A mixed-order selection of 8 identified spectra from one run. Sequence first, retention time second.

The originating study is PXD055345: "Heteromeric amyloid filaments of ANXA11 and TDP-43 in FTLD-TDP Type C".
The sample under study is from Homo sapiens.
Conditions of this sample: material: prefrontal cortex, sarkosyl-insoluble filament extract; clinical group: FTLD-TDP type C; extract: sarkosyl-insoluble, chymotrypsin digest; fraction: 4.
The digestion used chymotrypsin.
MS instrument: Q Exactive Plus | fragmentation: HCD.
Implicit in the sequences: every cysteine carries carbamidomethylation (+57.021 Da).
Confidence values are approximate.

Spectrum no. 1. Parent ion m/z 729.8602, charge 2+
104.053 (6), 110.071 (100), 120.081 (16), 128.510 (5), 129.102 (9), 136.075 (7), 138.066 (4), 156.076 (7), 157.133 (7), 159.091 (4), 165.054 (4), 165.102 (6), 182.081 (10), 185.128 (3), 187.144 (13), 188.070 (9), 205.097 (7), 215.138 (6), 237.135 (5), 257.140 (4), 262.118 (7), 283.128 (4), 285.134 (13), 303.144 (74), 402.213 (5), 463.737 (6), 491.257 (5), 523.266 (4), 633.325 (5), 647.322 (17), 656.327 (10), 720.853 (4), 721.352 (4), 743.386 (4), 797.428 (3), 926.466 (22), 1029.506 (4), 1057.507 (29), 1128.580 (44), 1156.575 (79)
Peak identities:
303.144: y2
402.213: y3
523.266: y8++
185.128: b2
797.428: b7
926.466: b8
463.737: b8++
1057.507: b9
1156.575: b10
647.322: b11++
285.134: y2-H2O
157.133: a2
1029.506: a9
1128.580: a10
720.853: p-H2O++
721.352: p-NH3++
237.135: internal VH
104.053: immonium M
110.071: immonium H
120.081: immonium F
Top candidate: AINDRINEMVHF
Match confidence: confident
RT: 85.5 min

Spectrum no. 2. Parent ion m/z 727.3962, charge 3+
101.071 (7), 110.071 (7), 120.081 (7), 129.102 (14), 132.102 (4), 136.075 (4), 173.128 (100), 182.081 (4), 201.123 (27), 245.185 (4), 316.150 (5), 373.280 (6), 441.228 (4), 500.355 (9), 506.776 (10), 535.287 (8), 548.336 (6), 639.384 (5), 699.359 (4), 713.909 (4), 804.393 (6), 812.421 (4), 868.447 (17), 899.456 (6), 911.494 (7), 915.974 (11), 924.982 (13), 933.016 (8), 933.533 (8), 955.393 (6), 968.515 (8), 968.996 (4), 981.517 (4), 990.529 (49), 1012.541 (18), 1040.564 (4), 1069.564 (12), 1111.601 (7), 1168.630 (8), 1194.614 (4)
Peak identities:
132.102: y1
245.185: y2
373.280: y3
639.384: y5
1069.564: y9
535.287: y9++
933.016: y17++
990.529: y18++
201.123: b2
316.150: b3
899.456: b9
1012.541: b10
506.776: b10++
1111.601: b11
1168.630: b12
981.517: y18-H2O++
441.228: b9-H2O++
173.128: a2
110.071: immonium H
120.081: immonium F
Top candidate: TVDEAVRAGLVGPEFHEKLL
Match confidence: confident
RT: 89.8 min

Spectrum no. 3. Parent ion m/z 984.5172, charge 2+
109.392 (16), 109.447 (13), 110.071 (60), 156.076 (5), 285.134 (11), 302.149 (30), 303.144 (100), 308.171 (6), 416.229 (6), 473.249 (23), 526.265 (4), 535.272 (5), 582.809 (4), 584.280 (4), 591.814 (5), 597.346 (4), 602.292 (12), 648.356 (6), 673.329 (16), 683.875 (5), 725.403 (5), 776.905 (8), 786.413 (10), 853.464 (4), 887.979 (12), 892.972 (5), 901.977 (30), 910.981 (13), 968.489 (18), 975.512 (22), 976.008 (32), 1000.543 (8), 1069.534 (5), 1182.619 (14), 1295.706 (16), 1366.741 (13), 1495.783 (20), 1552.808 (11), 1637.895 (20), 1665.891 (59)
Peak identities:
303.144: y2
416.229: y3
473.249: y4
602.292: y5
673.329: y6
786.413: y7
1000.543: y9
597.346: b6
725.403: b7
853.464: b8
968.489: b9
1069.534: b10
535.272: b10++
1182.619: b11
591.814: b11++
1295.706: b12
648.356: b12++
1366.741: b13
683.875: b13++
1495.783: b14
1552.808: b15
776.905: b15++
1665.891: b16
901.977: b17++
285.134: y2-H2O
584.280: y5-H2O
526.265: b10-H2O++
582.809: b11-H2O++
892.972: b17-H2O++
1637.895: a16
975.512: p-H2O++
976.008: p-NH3++
308.171: internal GLH
110.071: immonium H
Top candidate: NRIGGVQQDTILAEGLHF
Match confidence: confident
RT: 93.6 min

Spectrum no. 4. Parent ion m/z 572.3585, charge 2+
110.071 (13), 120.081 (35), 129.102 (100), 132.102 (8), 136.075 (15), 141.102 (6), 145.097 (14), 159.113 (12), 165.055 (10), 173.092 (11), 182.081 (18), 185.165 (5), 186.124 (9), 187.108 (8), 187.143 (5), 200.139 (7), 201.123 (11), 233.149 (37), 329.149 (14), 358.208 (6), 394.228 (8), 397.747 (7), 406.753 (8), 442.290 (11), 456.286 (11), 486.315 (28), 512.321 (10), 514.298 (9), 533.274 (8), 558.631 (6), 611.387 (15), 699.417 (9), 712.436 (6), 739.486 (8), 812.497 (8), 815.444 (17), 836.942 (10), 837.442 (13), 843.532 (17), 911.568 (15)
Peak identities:
132.102: y1
233.149: y2
843.532: y9
486.315: y10++
173.092: b2
358.208: b4
514.298: b6
699.417: b8
812.497: b9
406.753: b9++
911.568: b10
456.286: b10++
397.747: b9-H2O++
145.097: a2
Top candidate: TAKGGVGKLVTL
Match confidence: confident
RT: 56.0 min

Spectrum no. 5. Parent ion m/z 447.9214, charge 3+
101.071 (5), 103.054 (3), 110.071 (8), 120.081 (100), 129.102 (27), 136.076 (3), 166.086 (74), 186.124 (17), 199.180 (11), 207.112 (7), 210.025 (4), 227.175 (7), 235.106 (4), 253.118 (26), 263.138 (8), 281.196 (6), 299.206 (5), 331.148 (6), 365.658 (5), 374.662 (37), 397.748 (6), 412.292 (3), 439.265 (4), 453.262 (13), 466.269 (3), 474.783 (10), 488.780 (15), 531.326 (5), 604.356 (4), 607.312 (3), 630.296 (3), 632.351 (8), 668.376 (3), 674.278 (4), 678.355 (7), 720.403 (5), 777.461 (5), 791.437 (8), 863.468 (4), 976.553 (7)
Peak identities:
166.086: y1
253.118: y2
186.124: b2
299.206: b3
412.292: b4
777.461: b7
453.262: b8++
976.553: b9
488.780: b9++
235.106: y2-H2O
281.196: b3-H2O
199.180: internal LL-CO
227.175: internal LL
101.071: immonium Q
110.071: immonium H
120.081: immonium F
Top candidate: GKLLVEHQAISF
Match confidence: confident
RT: 72.6 min

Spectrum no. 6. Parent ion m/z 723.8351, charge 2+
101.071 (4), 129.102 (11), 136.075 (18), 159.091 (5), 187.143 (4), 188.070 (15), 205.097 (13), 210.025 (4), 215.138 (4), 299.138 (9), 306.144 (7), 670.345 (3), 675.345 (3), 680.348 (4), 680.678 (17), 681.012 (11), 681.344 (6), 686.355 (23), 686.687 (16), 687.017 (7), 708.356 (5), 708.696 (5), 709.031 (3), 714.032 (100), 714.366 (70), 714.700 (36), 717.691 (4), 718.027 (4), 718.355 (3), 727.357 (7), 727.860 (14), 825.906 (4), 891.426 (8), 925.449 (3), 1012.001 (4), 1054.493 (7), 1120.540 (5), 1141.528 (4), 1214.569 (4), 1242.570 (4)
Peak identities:
205.097: y1
306.144: y2
1120.540: y9
925.449: b7
1054.493: b8
1141.528: b9
1242.570: b10
299.138: a2
136.075: immonium Y
159.091: immonium W
Top candidate: YYNNRTLESTW
Match confidence: confident
RT: 66.6 min

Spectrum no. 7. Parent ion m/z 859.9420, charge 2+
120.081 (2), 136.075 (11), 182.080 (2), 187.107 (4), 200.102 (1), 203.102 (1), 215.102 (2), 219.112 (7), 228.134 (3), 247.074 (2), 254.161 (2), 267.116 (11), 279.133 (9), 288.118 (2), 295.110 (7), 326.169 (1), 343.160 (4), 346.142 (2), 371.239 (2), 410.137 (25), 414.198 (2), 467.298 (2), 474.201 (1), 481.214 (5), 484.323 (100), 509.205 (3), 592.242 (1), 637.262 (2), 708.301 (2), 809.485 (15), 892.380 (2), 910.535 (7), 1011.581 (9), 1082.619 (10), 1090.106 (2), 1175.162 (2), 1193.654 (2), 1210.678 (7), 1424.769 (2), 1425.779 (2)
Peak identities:
484.323: y4
809.485: y7
910.535: y8
1011.581: y9
1082.619: y10
1210.678: y11
1424.769: y13
295.110: b2
410.137: b3
509.205: b4
637.262: b5
708.301: b6
467.298: y4-NH3
1193.654: y11-NH3
892.380: b8-H2O
267.116: a2
481.214: a4
187.107: internal DV-CO
200.102: internal QA
203.102: internal TT
215.102: internal DV
228.134: internal VQ
247.074: internal MD
254.161: internal PR
326.169: internal PLD
343.160: internal DVQ
346.142: internal MDV
414.198: internal DVQA
474.201: internal MDVQ
136.075: immonium Y
1425.779: y13 isotope
Top candidate: YMDVQATTPLDPRVL
Match confidence: confident
RT: 92.4 min

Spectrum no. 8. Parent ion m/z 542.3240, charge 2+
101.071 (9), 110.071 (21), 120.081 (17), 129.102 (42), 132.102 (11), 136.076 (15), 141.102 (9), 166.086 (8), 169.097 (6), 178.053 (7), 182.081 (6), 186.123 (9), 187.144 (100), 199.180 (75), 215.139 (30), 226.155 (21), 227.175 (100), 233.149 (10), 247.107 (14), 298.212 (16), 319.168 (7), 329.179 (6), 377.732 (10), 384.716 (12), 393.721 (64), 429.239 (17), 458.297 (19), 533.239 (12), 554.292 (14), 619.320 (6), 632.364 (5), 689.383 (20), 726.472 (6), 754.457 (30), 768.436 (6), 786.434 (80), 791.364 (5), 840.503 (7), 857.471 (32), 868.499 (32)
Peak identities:
132.102: y1
233.149: y2
458.297: y4
632.364: y6
689.383: y7
786.434: y8
393.721: y8++
857.471: y9
429.239: y9++
227.175: b2
298.212: b3
215.139: y2-H2O
384.716: y8-H2O++
199.180: a2
141.102: internal AP-CO
169.097: internal AP
226.155: internal PK
554.292: internal PGSSPK
Top candidate: LLAPGSSPKTL
Match confidence: confident
RT: 54.4 min